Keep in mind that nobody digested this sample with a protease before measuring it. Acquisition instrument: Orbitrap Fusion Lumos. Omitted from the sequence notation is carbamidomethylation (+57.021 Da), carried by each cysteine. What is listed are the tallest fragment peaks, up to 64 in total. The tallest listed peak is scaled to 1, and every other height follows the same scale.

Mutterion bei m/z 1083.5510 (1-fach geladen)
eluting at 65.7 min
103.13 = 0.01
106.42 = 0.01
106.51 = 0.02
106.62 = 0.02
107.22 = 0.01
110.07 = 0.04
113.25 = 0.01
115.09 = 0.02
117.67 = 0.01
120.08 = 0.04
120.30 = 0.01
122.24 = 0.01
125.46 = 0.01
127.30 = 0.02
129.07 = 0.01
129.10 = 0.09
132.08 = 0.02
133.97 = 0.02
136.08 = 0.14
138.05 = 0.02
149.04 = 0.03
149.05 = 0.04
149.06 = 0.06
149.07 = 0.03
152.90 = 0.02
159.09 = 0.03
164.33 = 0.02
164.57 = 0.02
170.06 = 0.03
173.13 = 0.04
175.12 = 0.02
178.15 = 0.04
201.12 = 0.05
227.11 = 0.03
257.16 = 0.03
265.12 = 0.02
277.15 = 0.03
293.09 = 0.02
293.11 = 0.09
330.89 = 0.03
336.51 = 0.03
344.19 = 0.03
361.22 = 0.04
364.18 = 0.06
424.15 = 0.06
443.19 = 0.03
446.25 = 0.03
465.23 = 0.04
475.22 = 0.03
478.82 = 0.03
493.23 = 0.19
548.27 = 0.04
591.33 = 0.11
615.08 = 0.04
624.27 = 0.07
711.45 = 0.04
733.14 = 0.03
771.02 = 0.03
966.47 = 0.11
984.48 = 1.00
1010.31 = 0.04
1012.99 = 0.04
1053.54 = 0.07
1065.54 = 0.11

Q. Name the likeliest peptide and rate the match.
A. SLYEMVSRV
Confidence: confident, 99%

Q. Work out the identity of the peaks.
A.
493.23: b4
136.08: immonium Y
591.33: y5
966.47: b8
1065.54: parent-H2O
624.27: b5
364.18: b3
424.15: int. YEM
201.12: b2
465.23: a4
361.22: y3
173.13: a2
475.22: b4-H2O

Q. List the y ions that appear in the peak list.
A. y3 and y5.

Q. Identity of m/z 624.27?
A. The m/z 624.27 peak is b5, meaning the first 5 residues (SLYEM), charge 1+.

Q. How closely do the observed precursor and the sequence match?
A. The calculated m/z equals 1083.5503; accordingly, the error equals +0.6 ppm.

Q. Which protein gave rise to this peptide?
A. FACT complex subunit SSRP1 (SSRP1, Q08945, Homo sapiens), residues 309 to 317.